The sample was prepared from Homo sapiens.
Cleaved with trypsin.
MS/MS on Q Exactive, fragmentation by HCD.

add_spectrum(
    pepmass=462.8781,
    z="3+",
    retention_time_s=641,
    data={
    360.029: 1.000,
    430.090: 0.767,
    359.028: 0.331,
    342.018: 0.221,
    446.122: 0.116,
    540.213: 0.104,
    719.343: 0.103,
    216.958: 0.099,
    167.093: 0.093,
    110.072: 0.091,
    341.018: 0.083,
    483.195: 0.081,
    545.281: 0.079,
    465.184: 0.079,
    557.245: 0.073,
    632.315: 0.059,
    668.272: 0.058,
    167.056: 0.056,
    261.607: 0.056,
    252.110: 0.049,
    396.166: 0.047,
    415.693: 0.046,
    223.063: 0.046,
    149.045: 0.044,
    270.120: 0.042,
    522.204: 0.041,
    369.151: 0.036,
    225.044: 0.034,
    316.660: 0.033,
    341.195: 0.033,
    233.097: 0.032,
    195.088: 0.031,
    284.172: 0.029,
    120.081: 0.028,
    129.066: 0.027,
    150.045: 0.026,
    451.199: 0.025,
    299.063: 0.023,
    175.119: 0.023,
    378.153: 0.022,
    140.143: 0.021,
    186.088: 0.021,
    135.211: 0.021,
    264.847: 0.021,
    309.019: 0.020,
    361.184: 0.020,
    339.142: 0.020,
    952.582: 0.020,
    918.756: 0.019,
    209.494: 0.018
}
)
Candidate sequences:
1. [Carbamidomethyl]-HGSGSGQSSGFGHK: 0.55
2. H[Carbamidomethyl]GSGSGQSSGFGHK: 0.35
From protein: Hornerin (HRNR, Q86YZ3); Neutral mass: 1385.612 Da
Fragment matches (top candidate):
110.07,H immonium
120.08,F immonium
167.09,a1
195.09,b1
233.10,b5-H2O^2+
252.11,b2
261.61,b6-H2O^2+
284.17,y2
316.66,y6^2+
339.14,b3
341.20,y3
369.15,b8-H2O^2+
378.15,b8^2+
396.17,b4
415.69,y8-NH3^2+
465.18,b5-H2O
483.20,b5
522.20,b6-H2O
540.21,b6
545.28,y5
632.32,y6
668.27,b7
719.34,y7